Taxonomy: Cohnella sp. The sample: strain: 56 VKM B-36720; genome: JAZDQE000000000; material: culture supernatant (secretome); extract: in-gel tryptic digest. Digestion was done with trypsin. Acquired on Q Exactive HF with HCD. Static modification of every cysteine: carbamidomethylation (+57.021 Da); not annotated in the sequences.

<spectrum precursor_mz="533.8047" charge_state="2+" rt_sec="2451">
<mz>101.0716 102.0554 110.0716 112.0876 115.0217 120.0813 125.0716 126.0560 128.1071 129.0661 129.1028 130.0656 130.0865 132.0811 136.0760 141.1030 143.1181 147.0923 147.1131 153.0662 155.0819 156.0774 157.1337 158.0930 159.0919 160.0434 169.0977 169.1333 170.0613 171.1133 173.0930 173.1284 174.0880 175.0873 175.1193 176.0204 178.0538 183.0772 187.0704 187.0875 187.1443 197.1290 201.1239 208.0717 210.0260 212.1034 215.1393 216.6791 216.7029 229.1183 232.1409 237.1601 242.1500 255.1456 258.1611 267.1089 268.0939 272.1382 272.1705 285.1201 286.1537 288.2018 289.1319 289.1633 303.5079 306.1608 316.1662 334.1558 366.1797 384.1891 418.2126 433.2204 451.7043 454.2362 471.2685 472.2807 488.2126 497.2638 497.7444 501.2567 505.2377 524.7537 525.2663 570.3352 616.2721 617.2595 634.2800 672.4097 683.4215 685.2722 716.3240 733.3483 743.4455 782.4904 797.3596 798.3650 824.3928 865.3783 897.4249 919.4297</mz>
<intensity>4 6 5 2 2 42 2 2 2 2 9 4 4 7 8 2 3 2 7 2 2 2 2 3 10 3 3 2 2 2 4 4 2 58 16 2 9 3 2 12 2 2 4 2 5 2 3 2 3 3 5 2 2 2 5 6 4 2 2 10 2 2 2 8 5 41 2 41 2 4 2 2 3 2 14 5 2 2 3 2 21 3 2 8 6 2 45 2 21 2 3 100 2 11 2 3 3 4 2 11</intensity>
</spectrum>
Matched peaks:
- 175.1193: y1 +R
- 471.2685: y4 +PQA
- 570.3352: y5 +V
- 683.4215: y6 +L
- 782.4904: y7 +V
- 285.1201: b2 +[Acetyl]-NQ
- 384.1891: b3 +V
- 158.0930: y1-NH3
- 267.1089: b2-H2O
- 268.0939: b2-NH3
- 366.1797: b3-H2O
- 129.0661: a1
- 101.0716: immonium Q
- 112.0876: immonium R-NH3
Interpretation: [Acetyl]-NQVLVPQAR - 0.40
Neutral mass: 1065.595 Da